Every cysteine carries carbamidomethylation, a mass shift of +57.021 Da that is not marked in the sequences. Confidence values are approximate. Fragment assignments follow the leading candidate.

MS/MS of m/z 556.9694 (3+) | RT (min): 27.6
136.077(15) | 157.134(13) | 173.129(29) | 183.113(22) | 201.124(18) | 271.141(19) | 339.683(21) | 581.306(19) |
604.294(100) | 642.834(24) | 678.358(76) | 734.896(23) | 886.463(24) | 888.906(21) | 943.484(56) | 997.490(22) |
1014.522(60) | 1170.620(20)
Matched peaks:
604.294 → y(6)
886.463 → y(9) +PGK
943.484 → y(10) +G
1014.522 → y(11) +A
1170.620 → y(12) +K(fo)
642.834 → y(13)++ +N
734.896 → y(15)++ +AI
201.124 → b(2) +VT
997.490 → y(11)-NH3
183.113 → b(2)-H2O
173.129 → a(2)
271.141 → int. NK(fo)
Likeliest peptide: VTAINK(fo)AGPGKPSDASK
Probability: 0.40
Could also be: none close
Observed mass: 1667.886 Da

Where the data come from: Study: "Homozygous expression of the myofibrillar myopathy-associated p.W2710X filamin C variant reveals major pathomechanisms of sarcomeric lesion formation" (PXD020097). Biological source: Mus musculus. Sample conditions: material: soleus muscle fiber sarcoplasm, laser-microdissected; extract: tryptic digest. Enzymatic digestion was performed using trypsin. The experiment used Q Exactive as its mass spectrometer.